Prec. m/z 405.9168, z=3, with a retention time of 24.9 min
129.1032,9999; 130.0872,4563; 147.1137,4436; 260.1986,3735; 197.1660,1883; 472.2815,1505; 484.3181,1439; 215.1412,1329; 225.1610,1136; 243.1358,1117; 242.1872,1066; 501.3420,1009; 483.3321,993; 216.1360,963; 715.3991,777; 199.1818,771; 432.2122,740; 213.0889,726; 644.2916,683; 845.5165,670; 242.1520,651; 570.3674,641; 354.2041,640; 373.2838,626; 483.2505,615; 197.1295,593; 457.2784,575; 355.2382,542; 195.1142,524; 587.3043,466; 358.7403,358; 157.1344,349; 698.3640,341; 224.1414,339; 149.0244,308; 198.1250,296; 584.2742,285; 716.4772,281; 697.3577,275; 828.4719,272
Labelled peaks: [(147.1137, "y1"), (260.1986, "y2"), (373.2838, "y3"), (501.3420, "y4"), (716.4772, "y6"), (358.7403, "y6^2"), (845.5165, "y7"), (242.1872, "b2"), (587.3043, "b5"), (715.3991, "b6"), (129.1032, "y1-18"), (130.0872, "y1-17"), (483.3321, "y4-18"), (484.3181, "y4-17"), (225.1610, "b2-17"), (354.2041, "b3-17"), (483.2505, "b4-17"), (198.1250, "int. SK-18"), (215.1412, "int. LE-28"), (216.1360, "int. SK"), (242.1520, "int. QL"), (243.1358, "int. LE"), (355.2382, "int. QLL"), (457.2784, "int. SKQL")]
Proposed peptides:
1) KLEESKQLLK (99%)
Calculated monoisotopic mass: 1214.7234 Da
Mass error: +4.2 ppm
Matched intensity: 79%
Protein match: Spindle assembly abnormal protein 6 homolog (SASS6, Q6UVJ0)
Location: 456-465
Observed mass: 1214.729 Da
Residues the ladder does not order: K1-L2

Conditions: The material is from Homo sapiens. The peptides result from digestion with trypsin. Ions fragmented via HCD.